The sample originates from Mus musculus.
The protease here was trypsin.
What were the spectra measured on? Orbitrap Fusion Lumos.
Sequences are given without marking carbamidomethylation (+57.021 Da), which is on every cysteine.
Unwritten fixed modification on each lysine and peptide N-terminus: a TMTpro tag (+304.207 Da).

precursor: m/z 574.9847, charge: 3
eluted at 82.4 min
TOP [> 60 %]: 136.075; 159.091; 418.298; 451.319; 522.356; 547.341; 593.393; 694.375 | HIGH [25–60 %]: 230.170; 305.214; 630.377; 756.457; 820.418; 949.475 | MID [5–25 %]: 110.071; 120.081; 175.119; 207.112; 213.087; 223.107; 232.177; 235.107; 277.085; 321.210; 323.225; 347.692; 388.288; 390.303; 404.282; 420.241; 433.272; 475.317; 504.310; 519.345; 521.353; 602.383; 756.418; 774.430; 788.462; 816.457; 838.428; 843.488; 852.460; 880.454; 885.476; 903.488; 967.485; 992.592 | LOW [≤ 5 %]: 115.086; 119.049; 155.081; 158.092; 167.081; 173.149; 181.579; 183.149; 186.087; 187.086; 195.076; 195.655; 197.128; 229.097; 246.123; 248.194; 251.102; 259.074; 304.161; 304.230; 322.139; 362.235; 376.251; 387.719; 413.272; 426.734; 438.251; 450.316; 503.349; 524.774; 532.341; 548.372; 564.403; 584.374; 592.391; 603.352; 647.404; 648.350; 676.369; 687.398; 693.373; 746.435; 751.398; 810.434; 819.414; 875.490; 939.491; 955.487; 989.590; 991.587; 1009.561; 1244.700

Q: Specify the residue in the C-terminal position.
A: Residue: lysine (K).

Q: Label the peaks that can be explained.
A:
136.075,immonium Y
159.091,immonium W
207.112,internal-YA-CO
223.107,internal-SY-CO
235.107,internal-YA
251.102,internal-SY
259.074,internal-EM[Oxidation]-H2O
277.085,internal-EM[Oxidation]
305.214,cleaved tag
322.139,internal-SYA
390.303,a1+
418.298,b1+
451.319,y1+
519.345,a2+
522.356,y2+
547.341,b2+
593.393,y3+
630.377,b3-CH4SO+
676.369,b3-H2O+
694.375,b3+
756.457,y4+
816.457,b4-CH4SO+
843.488,y5+
852.460,a4+
880.454,b4+
903.488,b5-CH4SO+
939.491,a5+
949.475,b5-H2O+
967.485,b5+

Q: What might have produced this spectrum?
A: IEM[Oxidation]WSYAAK [99%]

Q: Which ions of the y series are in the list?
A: y1, y2, y3, y4 and y5.

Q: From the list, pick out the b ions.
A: b1, b2, b3, b4 and b5.

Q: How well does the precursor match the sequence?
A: The error is +0.9 ppm, given a calculated m/z of 574.9842.